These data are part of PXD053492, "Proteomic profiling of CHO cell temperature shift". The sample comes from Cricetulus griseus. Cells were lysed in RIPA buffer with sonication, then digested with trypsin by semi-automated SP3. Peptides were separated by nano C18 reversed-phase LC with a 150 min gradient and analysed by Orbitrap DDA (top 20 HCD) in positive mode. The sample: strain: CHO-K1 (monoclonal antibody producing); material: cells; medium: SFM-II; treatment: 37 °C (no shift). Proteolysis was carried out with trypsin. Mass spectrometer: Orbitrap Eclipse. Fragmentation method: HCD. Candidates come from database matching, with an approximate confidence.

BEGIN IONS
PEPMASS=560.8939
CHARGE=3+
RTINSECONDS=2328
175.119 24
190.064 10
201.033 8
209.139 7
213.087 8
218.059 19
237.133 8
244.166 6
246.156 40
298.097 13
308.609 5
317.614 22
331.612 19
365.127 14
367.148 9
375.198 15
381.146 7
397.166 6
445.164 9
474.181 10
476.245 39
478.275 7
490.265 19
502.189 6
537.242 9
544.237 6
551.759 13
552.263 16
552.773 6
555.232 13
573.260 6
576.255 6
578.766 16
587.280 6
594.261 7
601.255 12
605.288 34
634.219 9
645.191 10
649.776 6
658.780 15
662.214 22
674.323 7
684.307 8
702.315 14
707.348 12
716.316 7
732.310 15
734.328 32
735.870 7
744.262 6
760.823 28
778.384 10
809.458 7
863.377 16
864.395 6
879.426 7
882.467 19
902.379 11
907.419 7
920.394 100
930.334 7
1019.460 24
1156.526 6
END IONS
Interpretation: C(cam)GFC(cam)HVGEEETEAR [99%]
Modifications: carbamidomethylation on C1 and carbamidomethylation on C4 | Molecular formula: C67H101N21O26S2 | Precursor error: -4.1 ppm | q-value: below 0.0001 | Protein match: PHD finger protein 6 (Phf6, G3HGI3) | Position in protein: 212-225 | Precursor neutral mass: 1679.660 Da | Stretches of unproven order: none
Labelled peaks:
- 175.119: y1
- 246.156: y2
- 375.198: y3
- 476.245: y4
- 605.288: y5
- 734.328: y6
- 863.377: y7
- 920.394: y8
- 1019.460: y9
- 1156.526: y10
- 578.766: y10^2
- 658.780: y11^2
- 732.310: y12^2
- 760.823: y13^2
- 218.059: b2
- 365.127: b3
- 662.214: b5
- 331.612: b5^2
- 381.146: b6^2
- 474.181: b8^2
- 587.280: y5-H2O
- 716.316: y6-H2O
- 902.379: y8-H2O
- 649.776: y11-H2O^2
- 190.064: a2
- 634.219: a5
- 209.139: int. HV-CO
- 237.133: int. HV
- 298.097: int. C(cam)H
- 397.166: int. C(cam)HV
- 445.164: int. FC(cam)H
- 502.189: int. GFC(cam)H
- 544.237: int. FC(cam)HV